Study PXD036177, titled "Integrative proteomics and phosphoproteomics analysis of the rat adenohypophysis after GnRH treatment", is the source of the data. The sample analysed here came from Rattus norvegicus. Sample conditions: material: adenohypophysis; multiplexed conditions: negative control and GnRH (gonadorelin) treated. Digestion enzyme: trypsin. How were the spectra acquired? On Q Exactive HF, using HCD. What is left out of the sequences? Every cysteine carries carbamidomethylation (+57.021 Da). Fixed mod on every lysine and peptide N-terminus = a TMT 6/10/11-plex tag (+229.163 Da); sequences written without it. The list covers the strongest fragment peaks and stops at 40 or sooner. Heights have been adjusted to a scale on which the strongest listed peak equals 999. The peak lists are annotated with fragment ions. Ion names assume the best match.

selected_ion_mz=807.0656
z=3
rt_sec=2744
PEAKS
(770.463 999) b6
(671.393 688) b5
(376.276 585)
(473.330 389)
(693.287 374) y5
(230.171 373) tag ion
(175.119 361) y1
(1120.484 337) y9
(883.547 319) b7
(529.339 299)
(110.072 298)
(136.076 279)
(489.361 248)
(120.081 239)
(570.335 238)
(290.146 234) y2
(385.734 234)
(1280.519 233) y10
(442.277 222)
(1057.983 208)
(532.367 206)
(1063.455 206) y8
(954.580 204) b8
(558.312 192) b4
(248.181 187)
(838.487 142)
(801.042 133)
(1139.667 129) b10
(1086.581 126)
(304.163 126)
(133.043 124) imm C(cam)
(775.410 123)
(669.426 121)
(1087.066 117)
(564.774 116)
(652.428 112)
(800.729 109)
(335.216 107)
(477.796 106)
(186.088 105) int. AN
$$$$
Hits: {"DVGGIVLANACGPCIGQW[Dioxidation]DR": "very likely"}
Monoisotopic mass: 2418.1623 Da; Precursor mass error: +5.2 ppm; Cleavages seen: 11 of 19; Species: Rattus norvegicus; Neutral mass: 2418.175 Da; Stretches of unproven order: D1-G4, N9-A10, P13-I15, G16-W18